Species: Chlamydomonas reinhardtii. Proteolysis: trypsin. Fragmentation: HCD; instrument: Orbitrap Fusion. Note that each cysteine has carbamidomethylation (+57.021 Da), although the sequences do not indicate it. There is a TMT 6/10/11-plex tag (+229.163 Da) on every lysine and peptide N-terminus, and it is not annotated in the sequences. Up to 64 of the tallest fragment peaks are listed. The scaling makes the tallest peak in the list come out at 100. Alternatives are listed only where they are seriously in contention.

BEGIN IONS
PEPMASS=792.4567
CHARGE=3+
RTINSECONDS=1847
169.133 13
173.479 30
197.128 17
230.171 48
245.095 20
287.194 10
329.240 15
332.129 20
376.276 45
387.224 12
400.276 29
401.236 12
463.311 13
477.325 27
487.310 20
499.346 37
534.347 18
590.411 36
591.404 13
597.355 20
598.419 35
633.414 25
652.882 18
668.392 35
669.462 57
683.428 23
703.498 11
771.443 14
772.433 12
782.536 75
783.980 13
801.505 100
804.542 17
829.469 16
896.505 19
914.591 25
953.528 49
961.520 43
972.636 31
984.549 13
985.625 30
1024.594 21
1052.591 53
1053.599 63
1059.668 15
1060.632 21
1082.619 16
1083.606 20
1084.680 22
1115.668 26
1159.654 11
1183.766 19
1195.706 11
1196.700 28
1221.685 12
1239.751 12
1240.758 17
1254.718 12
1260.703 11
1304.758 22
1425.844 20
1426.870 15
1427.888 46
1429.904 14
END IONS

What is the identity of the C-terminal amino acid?
Lysine, K.

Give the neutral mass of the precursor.
Mass (neutral) 2374.348 Da, computed as (m/z − 1.00728) × 3.

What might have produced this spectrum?
GSIPVYDVVTPGQSIVSAK
Match probability: 98%

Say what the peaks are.
m/z 376.276: y1
m/z 534.347: y3
m/z 633.414: y4
m/z 1115.668: y9
m/z 896.505: y15++
m/z 287.194: b1
m/z 487.310: b3
m/z 683.428: b5
m/z 961.520: b7
m/z 1159.654: b9
m/z 1260.703: b10
m/z 230.171: intact tag

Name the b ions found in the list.
b1, b3, b5, b7, b9 and b10.

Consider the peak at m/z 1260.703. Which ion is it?
The peak at m/z 1260.703 comes from b10, that is, the first 10 residues (GSIPVYDVVT), charge 1+.